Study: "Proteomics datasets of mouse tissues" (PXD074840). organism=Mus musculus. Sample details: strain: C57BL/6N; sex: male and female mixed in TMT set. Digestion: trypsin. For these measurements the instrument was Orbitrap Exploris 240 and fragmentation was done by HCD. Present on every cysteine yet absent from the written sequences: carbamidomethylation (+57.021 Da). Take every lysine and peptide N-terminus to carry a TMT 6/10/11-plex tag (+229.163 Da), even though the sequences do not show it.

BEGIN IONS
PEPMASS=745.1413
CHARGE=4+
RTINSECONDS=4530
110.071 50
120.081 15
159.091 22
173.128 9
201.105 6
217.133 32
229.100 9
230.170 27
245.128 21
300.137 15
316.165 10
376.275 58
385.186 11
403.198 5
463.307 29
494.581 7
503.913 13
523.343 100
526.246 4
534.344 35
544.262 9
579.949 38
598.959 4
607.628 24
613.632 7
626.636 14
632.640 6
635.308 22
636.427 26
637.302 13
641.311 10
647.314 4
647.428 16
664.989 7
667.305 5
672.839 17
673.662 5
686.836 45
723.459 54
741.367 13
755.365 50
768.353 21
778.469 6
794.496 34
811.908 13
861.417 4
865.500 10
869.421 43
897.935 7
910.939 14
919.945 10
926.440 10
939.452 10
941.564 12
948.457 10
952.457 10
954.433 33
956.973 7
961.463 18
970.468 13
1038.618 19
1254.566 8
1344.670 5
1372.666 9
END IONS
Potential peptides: {"WCERPEWVHLDTTPFASLFK": "secure"}
Chemical formula: C134[13C]8H207N31[15N]2O35S | Calculated mass: 2976.5362 Da | Precursor error: -0.0 ppm | Matched intensity: 66% | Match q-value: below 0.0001 | Protein's organism: Mus musculus | Neutral mass: 2976.536 Da
Matched peaks: 110.071 is H immonium, 120.081 is F immonium, 159.091 is W immonium, 217.133 is internal PF-CO, 230.170 is cleaved tag, 245.128 is internal PF, 316.165 is internal PFA, 376.275 is y1, 403.198 is internal PFAS, 503.913 is b9^3, 523.343 is y2, 544.262 is b6^2, 579.949 is b11^3, 613.632 is b12^3, 636.427 is y3, 637.302 is b7^2, 647.314 is b13^3, 686.836 is b8^2, 723.459 is y4, 755.365 is b9^2, 794.496 is y5, 811.908 is b10^2, 861.417 is b4, 869.421 is b11^2, 910.939 is b12-H2O^2, 919.945 is b12^2, 941.564 is y6, 961.463 is b13-H2O^2, 970.468 is b13^2, 1038.618 is y7, 1344.670 is a8, 1372.666 is b8
Another precursor seems to contribute: YCNTWPMAISMLASK [z=3] - 463.307 is y2, 534.344 is y3, 647.428 is y4, 667.305 is b3, 768.353 is b4, 778.469 is y5, 865.500 is y6, 954.433 is b5